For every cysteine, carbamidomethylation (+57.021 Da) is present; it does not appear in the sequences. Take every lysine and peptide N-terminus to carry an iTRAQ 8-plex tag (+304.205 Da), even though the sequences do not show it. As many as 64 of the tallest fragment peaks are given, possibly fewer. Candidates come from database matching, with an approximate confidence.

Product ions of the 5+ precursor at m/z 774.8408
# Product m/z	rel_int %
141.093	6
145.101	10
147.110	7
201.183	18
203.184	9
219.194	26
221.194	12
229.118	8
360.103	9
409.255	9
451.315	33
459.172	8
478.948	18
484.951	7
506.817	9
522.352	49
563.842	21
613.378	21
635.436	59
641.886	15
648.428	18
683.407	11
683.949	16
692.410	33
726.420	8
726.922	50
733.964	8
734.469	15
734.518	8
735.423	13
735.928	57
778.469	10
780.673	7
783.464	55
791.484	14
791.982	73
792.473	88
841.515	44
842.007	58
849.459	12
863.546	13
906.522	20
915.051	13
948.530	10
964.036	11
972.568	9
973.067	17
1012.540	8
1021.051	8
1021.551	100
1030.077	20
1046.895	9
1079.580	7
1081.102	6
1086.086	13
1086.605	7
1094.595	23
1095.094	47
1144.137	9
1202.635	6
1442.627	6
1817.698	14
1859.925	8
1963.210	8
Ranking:
1) AKGFNVGTSLVEDDFVDTAKEVLAK, confident
Modified residues: only the fixed ones
Molecular formula: C146[13C]28H285N41[15N]4O52
Calculated monoisotopic mass: 3869.1861 Da
Matched intensity: 79%
Bond coverage: 20 of 24
Measured neutral mass: 3869.168 Da
Stretches of unproven order: A1-F4, E21-V22
Peaks accounted for: {"b(14)^2+": 1021.551, "b(10)^2+": 792.473, "y(9)^2+": 791.982, "y(3)": 635.436, "b(11)^2+": 842.007, "b(9)^2+": 735.928, "b(10)-18^2+": 783.464, "b(9)-18^2+": 726.922, "y(2)": 522.352, "b(15)^2+": 1095.094, "y(10)^2+": 841.515, "b(8)^2+": 692.410, "y(1)": 451.315, "y(14)^2+": 1094.595, "b(5)^2+": 563.842, "b(6)^2+": 613.378, "b(12)^2+": 906.522, "y(13)^2+": 1030.077, "y(6)^2+": 648.428, "y(12)^2+ isotope": 973.067, "y(7)^2+": 683.949, "b(7)^2+": 641.886, "y(8)^2+": 734.469, "y(5)": 863.546, "b(15)-18^2+": 1086.086, "y(11)^2+": 915.051, "b(13)^2+": 964.036, "b(8)-18^2+": 683.407, "y(12)^2+": 972.568, "internal EDD": 360.103, "b(4)^2+": 506.817, "y(15)^2+": 1144.137, "internal VEDD": 459.172, "b(14)-18^2+": 1012.540, "internal VE": 229.118, "b(15)-18^2+ isotope": 1086.605}

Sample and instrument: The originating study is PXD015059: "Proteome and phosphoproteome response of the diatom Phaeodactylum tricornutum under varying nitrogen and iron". Sample: Phaeodactylum tricornutum. The instrument was LTQ Orbitrap Velos.